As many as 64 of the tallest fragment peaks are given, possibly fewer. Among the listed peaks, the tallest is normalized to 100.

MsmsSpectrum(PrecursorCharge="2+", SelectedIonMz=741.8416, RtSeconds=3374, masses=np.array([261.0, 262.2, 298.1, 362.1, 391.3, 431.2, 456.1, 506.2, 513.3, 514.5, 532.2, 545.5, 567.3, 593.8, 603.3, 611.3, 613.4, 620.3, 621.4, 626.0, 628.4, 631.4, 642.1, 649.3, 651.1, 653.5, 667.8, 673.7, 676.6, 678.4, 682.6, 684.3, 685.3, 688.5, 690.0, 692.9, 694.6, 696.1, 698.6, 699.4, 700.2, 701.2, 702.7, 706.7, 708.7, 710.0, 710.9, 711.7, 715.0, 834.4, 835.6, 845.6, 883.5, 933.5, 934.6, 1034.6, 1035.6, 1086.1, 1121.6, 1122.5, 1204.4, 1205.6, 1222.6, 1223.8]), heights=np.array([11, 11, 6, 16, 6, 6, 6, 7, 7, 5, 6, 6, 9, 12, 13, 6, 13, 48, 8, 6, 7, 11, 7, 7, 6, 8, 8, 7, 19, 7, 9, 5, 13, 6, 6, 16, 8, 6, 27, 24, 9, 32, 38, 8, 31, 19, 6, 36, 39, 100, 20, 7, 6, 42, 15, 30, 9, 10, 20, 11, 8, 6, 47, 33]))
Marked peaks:
m/z 834.4: y7
m/z 620.3: y5
m/z 1222.6: y11
m/z 933.5: y8
m/z 1223.8: y11 iso1
m/z 1034.6: y9
m/z 835.6: y7 iso1
m/z 1121.6: y10
m/z 934.6: y8 iso1
m/z 603.3: y5-NH3
m/z 685.3: y12++
m/z 1122.5: y10 iso1
m/z 631.4: b6-H2O
m/z 262.2: y2
m/z 1035.6: y9 iso1
m/z 506.2: y4
m/z 649.3: b6
m/z 431.2: b4-H2O
m/z 532.2: b5-H2O
m/z 391.3: y3
Candidate peptides:
1. IM[+15.9949]TSTVDVNDESR [99%]
Mods: oxidation on M2
Elemental formula: C58H99N17O26S
Matched intensity: 46%
Backbone bonds with an ion: 10 of 12
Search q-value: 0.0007
Neutral mass: 1481.669 Da

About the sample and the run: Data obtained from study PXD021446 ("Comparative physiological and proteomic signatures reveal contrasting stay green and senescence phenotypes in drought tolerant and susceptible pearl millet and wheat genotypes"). The study's record names Triticum aestivum and [Pennisetum] glaucum subsp. monodii. Sample details: extract: total protein, SDS-PAGE pre-fractionated, in-gel tryptic digest. Digestion was done with trypsin. Note that the data were acquired on LTQ Orbitrap Elite with CID fragmentation. Fragments were measured at unit resolution, so match them within 0.5 m/z.